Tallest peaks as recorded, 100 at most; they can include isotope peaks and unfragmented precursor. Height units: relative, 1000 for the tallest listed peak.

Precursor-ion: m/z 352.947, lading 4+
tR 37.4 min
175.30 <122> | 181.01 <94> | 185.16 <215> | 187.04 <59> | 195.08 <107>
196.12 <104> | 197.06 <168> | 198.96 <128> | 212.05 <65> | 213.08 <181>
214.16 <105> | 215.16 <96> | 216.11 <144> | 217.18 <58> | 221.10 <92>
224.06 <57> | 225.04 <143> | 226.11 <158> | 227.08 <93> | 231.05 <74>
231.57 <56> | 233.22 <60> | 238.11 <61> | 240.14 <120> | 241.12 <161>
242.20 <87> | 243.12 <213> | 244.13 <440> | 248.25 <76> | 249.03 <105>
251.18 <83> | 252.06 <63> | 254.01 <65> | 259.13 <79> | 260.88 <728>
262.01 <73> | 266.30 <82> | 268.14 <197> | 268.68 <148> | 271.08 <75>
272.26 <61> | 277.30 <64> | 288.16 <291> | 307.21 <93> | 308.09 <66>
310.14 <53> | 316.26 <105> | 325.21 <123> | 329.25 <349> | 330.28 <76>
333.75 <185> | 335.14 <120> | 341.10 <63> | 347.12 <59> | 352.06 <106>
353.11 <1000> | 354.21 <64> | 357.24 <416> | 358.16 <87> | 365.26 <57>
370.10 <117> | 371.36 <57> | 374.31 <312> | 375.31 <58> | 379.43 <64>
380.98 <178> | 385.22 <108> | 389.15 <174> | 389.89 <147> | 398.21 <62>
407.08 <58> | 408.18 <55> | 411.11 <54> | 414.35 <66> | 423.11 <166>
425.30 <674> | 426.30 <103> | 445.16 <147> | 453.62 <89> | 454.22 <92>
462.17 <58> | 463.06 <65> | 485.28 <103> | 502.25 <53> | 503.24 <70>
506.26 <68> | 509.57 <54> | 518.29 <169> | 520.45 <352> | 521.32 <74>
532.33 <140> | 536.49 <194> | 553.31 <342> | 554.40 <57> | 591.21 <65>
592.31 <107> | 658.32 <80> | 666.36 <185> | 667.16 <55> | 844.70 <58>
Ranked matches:
#1 RSIQEELQHLR, 99%
PTMs: none
Monoisotopic mass: 1407.7583 Da
Bonds covered: 8 of 10
Neutral mass: 1407.759 Da
Stretches of unproven order: R1-S2, L10-R11
Fragment annotation:
y2: 288.16
y3: 425.30
y4: 553.31
y5: 666.36
y5(2+): 333.75
y6(2+): 398.21
b2: 244.13
b3: 357.24
b4: 485.28
b2-H2O: 226.11
a2: 216.11
a3: 329.25
b3 isotope: 358.16
y3 isotope: 426.30
y4 isotope: 554.40
y5 isotope: 667.16

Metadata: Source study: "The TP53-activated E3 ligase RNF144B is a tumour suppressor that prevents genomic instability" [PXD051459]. The origin of the sample is Mus musculus. Recorded for this sample: material: oncogene-expressing (E1A, HRas G12V) mouse embryonic fibroblasts; genotype: control shRNA (Renilla); medium: DMEM with 10% FBS. The digest was prepared with trypsin. MS instrument: Orbitrap Eclipse | fragmentation: HCD. Fragment tolerance: 0.5 m/z.